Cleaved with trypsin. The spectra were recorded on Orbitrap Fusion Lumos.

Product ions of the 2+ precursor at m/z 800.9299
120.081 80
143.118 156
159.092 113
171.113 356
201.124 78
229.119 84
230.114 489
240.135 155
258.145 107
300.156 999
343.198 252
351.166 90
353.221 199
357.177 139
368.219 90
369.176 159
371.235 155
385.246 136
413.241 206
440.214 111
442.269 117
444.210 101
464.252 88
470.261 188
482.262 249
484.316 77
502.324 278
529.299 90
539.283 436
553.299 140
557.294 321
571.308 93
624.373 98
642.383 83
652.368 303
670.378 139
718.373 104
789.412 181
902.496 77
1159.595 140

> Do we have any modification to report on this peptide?
Nope.

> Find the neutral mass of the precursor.
(m/z − 1.00728) × 2 = 1599.845 Da.

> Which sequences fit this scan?
TQLVEQIAANADISK 99%

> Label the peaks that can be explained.
y7 (718.373), y8 +A (789.412), y9 +I (902.496), y11 +EQ (1159.595), b2 +TQ (230.114), b3 +L (343.198), b4 +V (442.269), b5 +E (571.308), b5-H2O (553.299), internal-ADI (300.156), internal-VEQ (357.177), internal-QLVE (470.261)

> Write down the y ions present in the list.
y7, y8, y9 and y11.

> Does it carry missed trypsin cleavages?
There are none.